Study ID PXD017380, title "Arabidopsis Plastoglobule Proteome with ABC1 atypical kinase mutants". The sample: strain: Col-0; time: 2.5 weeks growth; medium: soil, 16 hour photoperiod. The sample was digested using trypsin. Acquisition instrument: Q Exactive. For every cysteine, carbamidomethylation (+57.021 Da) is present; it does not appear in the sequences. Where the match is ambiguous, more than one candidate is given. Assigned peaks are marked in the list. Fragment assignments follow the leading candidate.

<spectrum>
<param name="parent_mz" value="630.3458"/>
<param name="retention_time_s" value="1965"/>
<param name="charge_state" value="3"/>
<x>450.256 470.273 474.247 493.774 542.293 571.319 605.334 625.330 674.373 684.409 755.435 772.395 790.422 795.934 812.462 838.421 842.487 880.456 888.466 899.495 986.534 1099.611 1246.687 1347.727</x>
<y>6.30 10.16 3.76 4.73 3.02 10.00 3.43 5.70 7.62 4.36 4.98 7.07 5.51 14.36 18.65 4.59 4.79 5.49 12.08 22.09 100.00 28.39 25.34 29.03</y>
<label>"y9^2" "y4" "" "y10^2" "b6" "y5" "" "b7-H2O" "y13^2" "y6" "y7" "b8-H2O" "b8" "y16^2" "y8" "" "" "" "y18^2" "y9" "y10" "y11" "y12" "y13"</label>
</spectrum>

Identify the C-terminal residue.
K, lysine.

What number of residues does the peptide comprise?
19 residues in total.

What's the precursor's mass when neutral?
1888.016 Da, where the mass equals 3 times (m/z − 1.00728).

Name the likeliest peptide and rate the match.
IGQSGVTFISSGALTHSVK - high, 99%

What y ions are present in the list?
y4, y5, y6, y7, y8, y9, y10, y11, y12, y13, y16 and y18.

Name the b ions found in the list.
b6 and b8.

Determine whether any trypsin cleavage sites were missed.
The peptide contains none.

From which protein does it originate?
Nicotinate-nucleotide pyrophosphorylase [carboxylating], chloroplastic (QPT, Q9ZU32), residues 307 to 325; number of other genes with the same peptide: 2.